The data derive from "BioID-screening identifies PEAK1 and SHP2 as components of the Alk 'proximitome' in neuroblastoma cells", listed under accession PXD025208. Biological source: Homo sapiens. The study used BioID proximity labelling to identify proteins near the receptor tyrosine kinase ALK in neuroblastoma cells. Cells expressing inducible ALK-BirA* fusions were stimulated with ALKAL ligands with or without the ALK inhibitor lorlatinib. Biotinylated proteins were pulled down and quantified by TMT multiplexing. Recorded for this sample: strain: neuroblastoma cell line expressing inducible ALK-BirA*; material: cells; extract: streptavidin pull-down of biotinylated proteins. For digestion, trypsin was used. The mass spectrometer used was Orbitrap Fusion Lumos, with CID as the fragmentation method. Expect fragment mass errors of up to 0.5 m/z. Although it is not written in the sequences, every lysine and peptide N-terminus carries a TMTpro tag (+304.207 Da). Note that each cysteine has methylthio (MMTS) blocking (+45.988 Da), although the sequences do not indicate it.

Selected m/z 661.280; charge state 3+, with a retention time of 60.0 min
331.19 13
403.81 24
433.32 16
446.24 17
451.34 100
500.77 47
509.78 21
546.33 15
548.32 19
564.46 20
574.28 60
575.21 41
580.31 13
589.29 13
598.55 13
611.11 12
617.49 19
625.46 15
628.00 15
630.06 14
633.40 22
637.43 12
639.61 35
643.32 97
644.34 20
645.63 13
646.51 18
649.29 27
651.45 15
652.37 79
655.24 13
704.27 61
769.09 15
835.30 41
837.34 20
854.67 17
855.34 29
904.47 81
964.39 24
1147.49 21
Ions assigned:
331.19: y3 +GVR
446.24: y4 +D
575.21: y5 +E
704.27: y6 +E
835.30: y7 +M
964.39: y8 +E
564.46: y9(2+) +Y
855.34: b6
509.78: b7(2+) +Y
1147.49: b8 +E
574.28: b8(2+)
639.61: b9(2+) +M
769.09: b11(2+) +EE
854.67: b13(2+) +DG
904.47: b14(2+) +V
837.34: b6-18
500.77: b7-18(2+)
655.24: precursor-18(3+)
Sequence: ACGADSYEMEEDGVR (0.99)
PTMs: only the fixed ones; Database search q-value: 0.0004; Protein match: Epidermal growth factor receptor (EGFR, P00533); Neutral mass: 1980.818 Da; Order not fixed by the main ion series: A1-S6